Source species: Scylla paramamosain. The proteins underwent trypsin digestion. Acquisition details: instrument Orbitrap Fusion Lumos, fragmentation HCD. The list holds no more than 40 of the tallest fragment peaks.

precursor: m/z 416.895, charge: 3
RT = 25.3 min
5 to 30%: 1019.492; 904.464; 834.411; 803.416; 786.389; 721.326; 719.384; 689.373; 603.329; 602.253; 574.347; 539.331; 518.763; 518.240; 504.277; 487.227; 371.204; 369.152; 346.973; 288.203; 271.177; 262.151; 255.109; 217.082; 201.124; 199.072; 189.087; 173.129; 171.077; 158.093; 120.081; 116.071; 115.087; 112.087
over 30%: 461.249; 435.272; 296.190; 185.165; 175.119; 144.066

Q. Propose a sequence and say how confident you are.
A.
#1 VIDTNDRFLR [confident]

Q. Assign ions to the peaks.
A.
| m/z | ion |
|---|---|
| 175.119 | y1 |
| 288.203 | y2 |
| 435.272 | y3 |
| 296.190 | y4²⁺ |
| 461.249 | y7²⁺ |
| 518.763 | y8²⁺ |
| 158.093 | y1-NH3 |
| 271.177 | y2-NH3 |
| 574.347 | y4-NH3 |
| 689.373 | y5-NH3 |
| 803.416 | y6-NH3 |
| 904.464 | y7-NH3 |
| 1019.492 | y8-NH3 |
| 185.165 | a2 |
| 189.087 | internal DT-CO |
| 199.072 | internal DT-H2O |
| 217.082 | internal DT |
| 487.227 | internal TNDR |
| 112.087 | R-NH3 immonium |
| 120.081 | F immonium |

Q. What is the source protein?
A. C-1-tetrahydrofolate synthase, cytoplasmic (O3P69_012202, A0AAW0TC43), residues 611 to 620.

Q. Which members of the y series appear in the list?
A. y1, y2, y3, y4, y7 and y8.

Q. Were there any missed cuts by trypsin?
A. n = 1; after R7.